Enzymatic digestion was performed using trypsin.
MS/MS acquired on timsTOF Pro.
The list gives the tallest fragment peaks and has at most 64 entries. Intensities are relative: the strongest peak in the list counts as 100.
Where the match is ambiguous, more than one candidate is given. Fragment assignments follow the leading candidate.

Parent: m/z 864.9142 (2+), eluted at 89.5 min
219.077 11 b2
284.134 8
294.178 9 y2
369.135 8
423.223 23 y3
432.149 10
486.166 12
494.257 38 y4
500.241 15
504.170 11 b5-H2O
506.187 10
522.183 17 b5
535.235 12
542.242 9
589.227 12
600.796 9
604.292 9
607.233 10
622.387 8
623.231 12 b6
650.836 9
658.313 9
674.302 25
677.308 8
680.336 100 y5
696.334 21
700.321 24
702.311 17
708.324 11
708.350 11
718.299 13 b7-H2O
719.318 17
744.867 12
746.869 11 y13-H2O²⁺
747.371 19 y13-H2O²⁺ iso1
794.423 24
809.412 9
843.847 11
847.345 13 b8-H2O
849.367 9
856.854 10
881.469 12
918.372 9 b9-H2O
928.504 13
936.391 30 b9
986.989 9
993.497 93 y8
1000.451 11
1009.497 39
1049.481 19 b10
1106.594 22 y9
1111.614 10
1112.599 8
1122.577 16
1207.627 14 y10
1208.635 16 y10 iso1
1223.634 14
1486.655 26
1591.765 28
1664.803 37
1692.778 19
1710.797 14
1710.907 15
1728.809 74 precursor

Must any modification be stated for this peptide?
Yes, oxidation on M1.

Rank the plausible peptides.
M[Oxidation]ASSETIEAIWAEFK
P(correct): 0.99
Lower-ranked matches: n/a

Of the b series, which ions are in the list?
b2, b5, b6, b9 and b10.

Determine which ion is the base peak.
The ion at m/z 680.336 is y5, corresponding to the last 5 residues (WAEFK), charge 1+.

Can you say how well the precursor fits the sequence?
Error +3.6 ppm vs. calculated m/z 864.9111.